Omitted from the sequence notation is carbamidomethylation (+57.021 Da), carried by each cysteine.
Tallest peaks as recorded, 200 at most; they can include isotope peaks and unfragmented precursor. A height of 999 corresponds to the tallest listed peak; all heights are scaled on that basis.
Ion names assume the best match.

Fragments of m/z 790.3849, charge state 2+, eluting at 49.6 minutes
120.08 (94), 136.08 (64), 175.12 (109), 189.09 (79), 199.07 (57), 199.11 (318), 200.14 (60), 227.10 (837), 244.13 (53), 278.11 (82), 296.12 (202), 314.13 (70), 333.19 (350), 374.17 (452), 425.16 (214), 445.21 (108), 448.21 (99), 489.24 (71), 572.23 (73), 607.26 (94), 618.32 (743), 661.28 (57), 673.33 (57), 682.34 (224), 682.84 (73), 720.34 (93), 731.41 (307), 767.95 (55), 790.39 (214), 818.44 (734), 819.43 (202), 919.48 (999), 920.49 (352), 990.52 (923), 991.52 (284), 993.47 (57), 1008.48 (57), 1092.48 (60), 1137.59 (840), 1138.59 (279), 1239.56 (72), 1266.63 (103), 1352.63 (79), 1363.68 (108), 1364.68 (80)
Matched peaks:
y1 +R 175.12
y3 +TG 333.19
y4 +D 448.21
y6 +GL 618.32
y7 +L 731.41
y8 +S 818.44
y9 +T 919.48
y10 +A 990.52
y11 +F 1137.59
y12 +E 1266.63
y13 +P 1363.68
y13^2 682.34
b3 +ESP 314.13
b6 +EFA 661.28
y13-H2O^2 673.33
b2-H2O 199.07
b3-H2O 296.12
b4-H2O 425.16
b5-H2O 572.23
a2 189.09
precursor^2 790.39
int. PE-CO 199.11
int. PE 227.10
int. PEF 374.17
int. PEFA 445.21
immonium F 120.08
y13^2 isotope 682.84
y9 isotope 920.49
y10 isotope 991.52
y11 isotope 1138.59
y13 isotope 1364.68
Match: ESPEFATSLGLDTGR [99%]
Chemical formula: C67H106N18O26
Calculated monoisotopic mass: 1578.7526 Da
Order taken from the database: E1-S2, G10-L11, T13-G14

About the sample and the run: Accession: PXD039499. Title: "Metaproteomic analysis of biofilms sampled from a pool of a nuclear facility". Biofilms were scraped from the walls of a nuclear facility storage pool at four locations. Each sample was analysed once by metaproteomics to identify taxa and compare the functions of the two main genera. Digestion: trypsin. The mass spectrometer used for acquisition was Q Exactive HF.